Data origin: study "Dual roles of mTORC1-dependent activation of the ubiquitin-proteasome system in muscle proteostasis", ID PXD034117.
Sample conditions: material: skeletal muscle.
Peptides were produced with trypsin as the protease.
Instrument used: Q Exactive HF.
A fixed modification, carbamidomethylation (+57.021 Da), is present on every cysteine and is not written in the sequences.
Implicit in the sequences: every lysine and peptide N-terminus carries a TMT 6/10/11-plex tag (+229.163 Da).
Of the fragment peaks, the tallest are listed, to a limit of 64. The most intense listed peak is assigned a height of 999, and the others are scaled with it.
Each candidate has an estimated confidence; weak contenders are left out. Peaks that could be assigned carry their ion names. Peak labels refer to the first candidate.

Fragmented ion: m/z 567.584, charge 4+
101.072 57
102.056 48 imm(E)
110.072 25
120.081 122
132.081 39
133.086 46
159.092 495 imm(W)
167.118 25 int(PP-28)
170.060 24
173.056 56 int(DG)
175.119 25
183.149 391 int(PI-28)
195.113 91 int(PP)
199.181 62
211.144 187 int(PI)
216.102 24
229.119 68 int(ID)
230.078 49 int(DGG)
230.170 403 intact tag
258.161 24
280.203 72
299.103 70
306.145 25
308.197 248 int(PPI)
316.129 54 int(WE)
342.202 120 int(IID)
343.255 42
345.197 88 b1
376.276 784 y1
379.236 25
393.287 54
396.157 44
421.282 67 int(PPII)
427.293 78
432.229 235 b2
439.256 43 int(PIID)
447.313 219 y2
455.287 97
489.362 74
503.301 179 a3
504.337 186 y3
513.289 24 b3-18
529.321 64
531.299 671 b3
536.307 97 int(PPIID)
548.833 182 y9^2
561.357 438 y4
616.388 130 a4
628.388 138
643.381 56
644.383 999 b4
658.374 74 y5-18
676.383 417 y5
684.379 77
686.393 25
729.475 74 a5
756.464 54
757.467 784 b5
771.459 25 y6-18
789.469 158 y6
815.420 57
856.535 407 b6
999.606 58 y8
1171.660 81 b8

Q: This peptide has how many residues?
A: 17 amino acid residues.

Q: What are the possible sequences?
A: DSVLLVWEPPIIDGGAK
Confidence: 99%

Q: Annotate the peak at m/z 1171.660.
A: That peak, m/z 1171.660, is b8: the first 8 residues (DSVLLVWE), charge 1+.

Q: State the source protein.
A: Titin (Ttn, A2ASS6), residues 25919 to 25935.